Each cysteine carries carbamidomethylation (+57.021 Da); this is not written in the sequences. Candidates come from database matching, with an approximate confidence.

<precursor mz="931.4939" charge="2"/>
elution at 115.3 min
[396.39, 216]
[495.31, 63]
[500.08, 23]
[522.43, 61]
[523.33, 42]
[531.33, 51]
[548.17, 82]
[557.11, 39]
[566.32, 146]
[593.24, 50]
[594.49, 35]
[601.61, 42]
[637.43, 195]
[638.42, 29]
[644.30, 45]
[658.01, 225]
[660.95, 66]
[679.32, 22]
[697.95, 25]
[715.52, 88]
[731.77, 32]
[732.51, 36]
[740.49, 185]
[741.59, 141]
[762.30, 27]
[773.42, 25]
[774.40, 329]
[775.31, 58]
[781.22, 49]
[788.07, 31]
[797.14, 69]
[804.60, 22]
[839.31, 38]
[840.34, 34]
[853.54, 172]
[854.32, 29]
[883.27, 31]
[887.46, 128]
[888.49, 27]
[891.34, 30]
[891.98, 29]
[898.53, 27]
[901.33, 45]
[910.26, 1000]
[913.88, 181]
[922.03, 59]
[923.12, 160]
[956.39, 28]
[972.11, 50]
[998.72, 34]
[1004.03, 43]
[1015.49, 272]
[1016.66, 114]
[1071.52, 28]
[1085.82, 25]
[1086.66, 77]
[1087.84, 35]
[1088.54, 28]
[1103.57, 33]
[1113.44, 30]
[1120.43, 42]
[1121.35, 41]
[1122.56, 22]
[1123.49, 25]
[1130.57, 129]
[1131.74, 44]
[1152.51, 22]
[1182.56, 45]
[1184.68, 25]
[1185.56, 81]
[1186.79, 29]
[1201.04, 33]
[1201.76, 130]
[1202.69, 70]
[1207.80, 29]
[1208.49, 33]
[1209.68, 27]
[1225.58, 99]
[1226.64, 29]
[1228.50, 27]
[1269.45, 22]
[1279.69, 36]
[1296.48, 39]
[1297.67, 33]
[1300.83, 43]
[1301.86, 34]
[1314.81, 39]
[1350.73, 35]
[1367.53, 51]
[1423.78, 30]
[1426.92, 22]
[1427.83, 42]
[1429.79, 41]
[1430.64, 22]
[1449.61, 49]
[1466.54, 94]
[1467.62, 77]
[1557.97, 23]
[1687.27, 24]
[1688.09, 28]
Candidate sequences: no peptide assigned

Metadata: Origin (species): Mus musculus. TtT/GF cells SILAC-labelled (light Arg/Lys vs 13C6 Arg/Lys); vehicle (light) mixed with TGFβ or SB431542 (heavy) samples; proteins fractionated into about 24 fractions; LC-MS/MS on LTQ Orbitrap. The sample: strain: TtT/GF; material: cultured cells; silac mix: vehicle (light) and TGFβ (heavy); fraction: fraction 2. For digestion, trypsin was used. Measured on LTQ Orbitrap. The fragment scans are low resolution (about ±0.5 m/z).